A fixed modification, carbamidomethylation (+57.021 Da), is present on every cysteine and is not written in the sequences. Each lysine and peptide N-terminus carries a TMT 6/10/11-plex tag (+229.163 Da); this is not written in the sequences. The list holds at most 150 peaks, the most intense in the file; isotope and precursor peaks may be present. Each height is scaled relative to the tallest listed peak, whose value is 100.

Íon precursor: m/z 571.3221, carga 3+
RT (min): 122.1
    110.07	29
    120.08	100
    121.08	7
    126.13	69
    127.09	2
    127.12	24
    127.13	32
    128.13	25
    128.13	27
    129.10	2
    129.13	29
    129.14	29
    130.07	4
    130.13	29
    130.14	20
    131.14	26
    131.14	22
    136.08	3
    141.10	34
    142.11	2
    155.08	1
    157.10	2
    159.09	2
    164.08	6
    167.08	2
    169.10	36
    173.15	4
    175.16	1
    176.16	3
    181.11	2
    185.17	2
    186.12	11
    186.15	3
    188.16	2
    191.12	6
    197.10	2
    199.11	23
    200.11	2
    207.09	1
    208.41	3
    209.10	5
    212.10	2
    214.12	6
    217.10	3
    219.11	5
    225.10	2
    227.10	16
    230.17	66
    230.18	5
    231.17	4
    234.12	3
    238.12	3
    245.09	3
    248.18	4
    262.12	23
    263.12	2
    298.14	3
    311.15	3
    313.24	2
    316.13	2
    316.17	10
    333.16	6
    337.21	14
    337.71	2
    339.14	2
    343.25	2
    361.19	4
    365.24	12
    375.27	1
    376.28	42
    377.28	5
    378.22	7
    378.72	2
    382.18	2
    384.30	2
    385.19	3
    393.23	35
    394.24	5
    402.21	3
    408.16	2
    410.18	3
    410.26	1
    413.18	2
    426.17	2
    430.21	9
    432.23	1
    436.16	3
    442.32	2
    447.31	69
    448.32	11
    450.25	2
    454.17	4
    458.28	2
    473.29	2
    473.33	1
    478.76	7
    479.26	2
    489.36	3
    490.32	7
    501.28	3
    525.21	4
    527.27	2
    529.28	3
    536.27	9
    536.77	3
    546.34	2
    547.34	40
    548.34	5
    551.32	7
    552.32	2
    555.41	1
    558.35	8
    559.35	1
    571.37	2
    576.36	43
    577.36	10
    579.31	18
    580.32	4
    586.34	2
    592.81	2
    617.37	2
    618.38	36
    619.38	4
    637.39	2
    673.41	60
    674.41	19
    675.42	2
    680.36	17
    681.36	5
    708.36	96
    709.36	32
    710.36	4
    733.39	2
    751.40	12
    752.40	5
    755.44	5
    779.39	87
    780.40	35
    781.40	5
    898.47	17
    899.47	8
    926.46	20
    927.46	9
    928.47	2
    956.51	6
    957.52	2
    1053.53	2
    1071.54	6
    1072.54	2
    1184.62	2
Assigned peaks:
376.28,y1+
447.31,y2+
576.36,y3+
673.41,y4+
337.21,y4++
393.23,b1+
579.31,b2+
708.36,b3+
779.39,b4+
926.46,b5+
558.35,y3-H2O+
458.28,y6-H2O++
365.24,a1+
551.32,a2+
680.36,a3+
751.40,a4+
898.47,a5+
191.12,internal-AF-CO
199.11,internal-PE-CO
219.11,internal-AF
227.10,internal-PE
298.14,internal-PEA
316.13,internal-WE
120.08,imm F
136.08,imm Y
159.09,imm W
230.17,tag ion
126.13,reporter ion
127.12,reporter ion
127.13,reporter ion
128.13,reporter ion
128.13,reporter ion
129.13,reporter ion
129.14,reporter ion
130.13,reporter ion
130.14,reporter ion
131.14,reporter ion
131.14,reporter ion
121.08,imm F iso1
200.11,internal-PE-CO iso1
231.17,tag ion iso1
337.71,y4++ iso1
377.28,y1+ iso1
394.24,b1+ iso1
448.32,y2+ iso1
552.32,a2+ iso1
559.35,y3-H2O+ iso1
577.36,y3+ iso1
580.32,b2+ iso1
674.41,y4+ iso1
675.42,y4+ iso2
681.36,a3+ iso1
709.36,b3+ iso1
710.36,b3+ iso2
752.40,a4+ iso1
780.40,b4+ iso1
781.40,b4+ iso2
899.47,a5+ iso1
927.46,b5+ iso1
928.47,b5+ iso2
Sequences that fit:
  YWEAFLPEAK (prob. 0.99)
Formula: C78[13C]8H124N14[15N]2O20
Calculated monoisotopic mass: 1710.9387 Da
Mass error: +3.4 ppm
Cleavages seen: 9 of 9
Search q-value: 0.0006

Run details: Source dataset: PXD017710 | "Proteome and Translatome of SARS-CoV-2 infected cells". This one is from Homo sapiens. Human cells were infected with SARS-CoV-2 and their proteome and translatome were profiled at 2, 6, 10 and 24 hours after infection. Samples were multiplexed with TMT labelling, with a bridge channel of control sample, and the pooled multiplex was fractionated by high-pH reversed-phase chromatography. Proteolysis was carried out with trypsin. Instrument used: Q Exactive HF. Fragmentation used: HCD.